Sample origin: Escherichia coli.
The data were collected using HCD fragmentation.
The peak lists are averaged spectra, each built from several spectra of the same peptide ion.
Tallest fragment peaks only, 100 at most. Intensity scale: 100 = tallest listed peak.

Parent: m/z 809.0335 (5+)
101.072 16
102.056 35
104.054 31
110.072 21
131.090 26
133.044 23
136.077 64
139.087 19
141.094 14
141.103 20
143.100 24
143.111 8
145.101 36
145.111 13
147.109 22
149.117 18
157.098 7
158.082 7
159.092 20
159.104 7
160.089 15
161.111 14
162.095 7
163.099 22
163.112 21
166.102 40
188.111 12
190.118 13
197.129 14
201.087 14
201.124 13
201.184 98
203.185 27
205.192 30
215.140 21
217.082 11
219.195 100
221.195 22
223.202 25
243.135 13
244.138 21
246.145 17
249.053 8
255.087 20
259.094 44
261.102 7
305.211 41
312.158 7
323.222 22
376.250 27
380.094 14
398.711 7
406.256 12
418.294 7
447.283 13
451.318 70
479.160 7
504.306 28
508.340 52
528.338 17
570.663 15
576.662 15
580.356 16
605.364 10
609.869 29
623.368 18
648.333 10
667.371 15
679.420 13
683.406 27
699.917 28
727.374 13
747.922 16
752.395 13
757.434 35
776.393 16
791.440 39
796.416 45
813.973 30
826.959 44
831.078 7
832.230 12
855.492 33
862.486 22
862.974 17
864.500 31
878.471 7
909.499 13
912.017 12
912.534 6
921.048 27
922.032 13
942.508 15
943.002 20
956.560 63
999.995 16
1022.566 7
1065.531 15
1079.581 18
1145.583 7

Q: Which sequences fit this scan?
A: (+304.21)-AAGYELGK(+304.21)DITLAMDC(+57.02)AASEFYK(+304.21)DGK(+304.21)
Posterior probability: 99%

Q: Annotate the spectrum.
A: [(102.056, "imm(E)"), (104.054, "imm(M)"), (133.044, "imm(C(cam))"), (136.077, "imm(Y)"), (197.129, "internal IT-H2O"), (215.140, "internal IT"), (217.082, "internal SE"), (243.135, "internal EL"), (305.211, "tag ion"), (376.250, "b1"), (447.283, "b2"), (451.318, "y1"), (504.306, "b3"), (508.340, "y2"), (528.338, "y4²⁺"), (605.364, "y3-H2O"), (609.869, "y5²⁺"), (623.368, "y3"), (667.371, "b4"), (683.406, "y6²⁺"), (699.917, "b8²⁺"), (747.922, "y7²⁺"), (757.434, "b9²⁺"), (791.440, "y8²⁺"), (796.416, "b5"), (813.973, "b10²⁺"), (826.959, "y9²⁺"), (855.492, "b11-H2O²⁺"), (862.486, "y10²⁺"), (862.974, "y10²⁺+i"), (864.500, "b11²⁺"), (909.499, "b6"), (912.017, "b12-H2O²⁺"), (912.534, "b12-NH3²⁺"), (921.048, "b12²⁺"), (942.508, "y11²⁺"), (943.002, "y11²⁺+i"), (956.560, "b13²⁺"), (999.995, "y12²⁺"), (1065.531, "y13²⁺"), (1079.581, "b15²⁺")]